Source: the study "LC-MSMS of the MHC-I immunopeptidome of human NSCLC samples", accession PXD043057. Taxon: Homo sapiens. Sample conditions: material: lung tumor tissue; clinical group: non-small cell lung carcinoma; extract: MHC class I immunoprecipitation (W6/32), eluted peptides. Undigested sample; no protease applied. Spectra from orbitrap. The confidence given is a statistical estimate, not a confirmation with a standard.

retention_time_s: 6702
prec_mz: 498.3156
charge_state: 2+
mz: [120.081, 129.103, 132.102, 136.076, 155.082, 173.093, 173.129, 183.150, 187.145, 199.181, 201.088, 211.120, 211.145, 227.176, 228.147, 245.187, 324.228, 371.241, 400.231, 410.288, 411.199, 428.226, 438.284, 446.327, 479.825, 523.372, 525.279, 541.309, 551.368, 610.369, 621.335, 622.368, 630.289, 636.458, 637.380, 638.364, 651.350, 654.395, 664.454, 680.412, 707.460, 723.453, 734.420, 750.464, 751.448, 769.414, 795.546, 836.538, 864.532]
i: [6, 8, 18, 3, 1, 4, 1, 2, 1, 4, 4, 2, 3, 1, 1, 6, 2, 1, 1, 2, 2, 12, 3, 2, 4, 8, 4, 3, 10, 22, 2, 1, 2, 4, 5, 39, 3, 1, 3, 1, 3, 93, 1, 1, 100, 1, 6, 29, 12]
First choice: AEARPLLIL
Estimated probability: 99%
Modifications: none
Chemical formula: C46H82N12O12
Monoisotopic mass: 994.6175 Da
Mass error: -0.9 ppm
Cleavages seen: 6 of 8
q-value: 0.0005
Source protein: Collagen alpha-2(V) chain (COL5A2, P05997)
Taxon: Homo sapiens
Neutral mass: 994.617 Da
Peak identities: y1+ 132.10; y2+ 245.19; y7+ 795.55; b2+ 201.09; b4+ 428.23; b5+ 525.28; b6+ 638.36; b7+ 751.45; b8+ 864.53; y2-H2O+ 227.18; b4-NH3+ 411.20; b6-NH3+ 621.34; b7-NH3+ 734.42; a2+ 173.09; a4+ 400.23; a6+ 610.37; a7+ 723.45; a8+ 836.54; internal PL-CO 183.15; internal PL 211.15; internal AR 228.15; internal PLL 324.23; internal ARPL 438.28